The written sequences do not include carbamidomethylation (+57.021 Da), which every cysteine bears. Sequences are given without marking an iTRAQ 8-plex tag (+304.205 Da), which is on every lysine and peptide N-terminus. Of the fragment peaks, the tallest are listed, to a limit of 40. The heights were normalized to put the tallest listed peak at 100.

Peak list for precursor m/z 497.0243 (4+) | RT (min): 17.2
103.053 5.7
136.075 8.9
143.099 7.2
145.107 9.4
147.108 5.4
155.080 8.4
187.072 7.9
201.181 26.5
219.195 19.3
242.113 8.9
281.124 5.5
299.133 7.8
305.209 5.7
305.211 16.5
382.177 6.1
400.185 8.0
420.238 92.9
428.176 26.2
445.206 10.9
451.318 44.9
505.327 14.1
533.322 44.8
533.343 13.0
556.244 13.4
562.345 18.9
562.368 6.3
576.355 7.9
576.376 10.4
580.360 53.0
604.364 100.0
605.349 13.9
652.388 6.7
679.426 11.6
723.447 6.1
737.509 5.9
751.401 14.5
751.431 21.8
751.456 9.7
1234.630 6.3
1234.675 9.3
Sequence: DLAFPGSGEQVEK
Estimated confidence: very strong, 99%
Modifications: only the fixed ones
Precursor error: -2.3 ppm
Matched intensity: 69%
Bonds covered: 7 of 12
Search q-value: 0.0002
Precursor neutral mass: 1984.068 Da
Residues whose order the peaks leave open: P5-Q10
What each peak is:
103.053 5.7 n/a
136.075 8.9 n/a
143.099 7.2 n/a
145.107 9.4 n/a
147.108 5.4 n/a
155.080 8.4 int(PG)
187.072 7.9 int(GE)
201.181 26.5 n/a
219.195 19.3 n/a
242.113 8.9 int(PGS)
281.124 5.5 n/a
299.133 7.8 int(PGSG)
305.209 5.7 n/a
305.211 16.5 intact tag
382.177 6.1 n/a
400.185 8.0 n/a
420.238 92.9 b1
428.176 26.2 int(PGSGE)
445.206 10.9 n/a
451.318 44.9 y1
505.327 14.1 a2
533.322 44.8 b2
533.343 13.0 n/a
556.244 13.4 n/a
562.345 18.9 y2-H2O
562.368 6.3 n/a
576.355 7.9 n/a
576.376 10.4 a3
580.360 53.0 y2
604.364 100.0 b3
605.349 13.9 n/a
652.388 6.7 n/a
679.426 11.6 y3
723.447 6.1 n/a
737.509 5.9 n/a
751.401 14.5 n/a
751.431 21.8 b4
751.456 9.7 n/a
1234.630 6.3 n/a
1234.675 9.3 y9

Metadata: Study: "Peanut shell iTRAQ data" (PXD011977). The sample under study is from Arachis hypogaea. Sample details: run type: fraction series; material: shell; extract: high-pH reversed-phase peptide fraction; itraq channels: mixed treatment conditions. Digestion enzyme: trypsin. Which instrument? TripleTOF 5600.